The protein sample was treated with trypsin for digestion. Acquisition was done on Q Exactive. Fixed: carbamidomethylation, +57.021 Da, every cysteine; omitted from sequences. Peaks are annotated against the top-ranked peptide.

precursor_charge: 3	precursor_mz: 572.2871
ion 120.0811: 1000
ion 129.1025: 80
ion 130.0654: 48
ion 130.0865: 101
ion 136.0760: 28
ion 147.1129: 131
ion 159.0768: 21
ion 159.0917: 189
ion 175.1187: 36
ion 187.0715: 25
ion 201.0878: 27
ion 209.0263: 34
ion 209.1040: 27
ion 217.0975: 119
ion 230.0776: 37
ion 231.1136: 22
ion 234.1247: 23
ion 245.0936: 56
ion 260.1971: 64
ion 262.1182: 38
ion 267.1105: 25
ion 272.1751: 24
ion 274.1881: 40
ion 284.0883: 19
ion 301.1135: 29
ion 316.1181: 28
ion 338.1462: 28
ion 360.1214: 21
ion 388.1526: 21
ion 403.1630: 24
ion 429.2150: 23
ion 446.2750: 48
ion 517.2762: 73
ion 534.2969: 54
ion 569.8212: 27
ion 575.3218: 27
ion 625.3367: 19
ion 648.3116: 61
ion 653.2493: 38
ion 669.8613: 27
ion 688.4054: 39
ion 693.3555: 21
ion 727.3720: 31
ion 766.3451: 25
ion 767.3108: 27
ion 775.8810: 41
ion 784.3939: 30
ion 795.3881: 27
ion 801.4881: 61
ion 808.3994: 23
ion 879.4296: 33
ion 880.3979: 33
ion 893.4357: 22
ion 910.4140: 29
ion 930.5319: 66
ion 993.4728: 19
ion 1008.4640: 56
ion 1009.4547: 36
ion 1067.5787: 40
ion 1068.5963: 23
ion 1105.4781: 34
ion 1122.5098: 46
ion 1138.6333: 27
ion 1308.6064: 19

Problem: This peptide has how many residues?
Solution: 14 amino acid residues.

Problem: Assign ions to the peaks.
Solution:
147.11 y1
260.20 y2
446.28 y3
575.32 y4
688.41 y5
801.49 y6
930.53 y7
1067.58 y8
534.30 y8^2
1138.63 y9
569.82 y9^2
669.86 y11^2
727.37 y12^2
784.39 y13^2
262.12 b2
129.10 y1-H2O
130.09 y1-NH3
625.34 y10-H2O^2
245.09 b2-NH3
360.12 b3-NH3
767.31 b7-H2O
1009.45 b9-H2O
1122.51 b10-H2O
775.88 b13-H2O^2
234.12 a2
159.08 internal DA-CO
187.07 internal DA
201.09 internal AE
209.10 internal AH
230.08 internal ND
267.11 internal HE
301.11 internal NDA
338.15 internal EAH
429.22 internal LEW
120.08 imm. F
159.09 imm. W

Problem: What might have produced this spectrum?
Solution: FNDAEAHEILEWIK (confidence 99%)
Further peaks fit a co-eluting peptide: EFEEAAEDFMNEVR [z=3] - y1 175.12, y2 274.19, y4 517.28, y5 648.31, y6 795.39, y7 910.41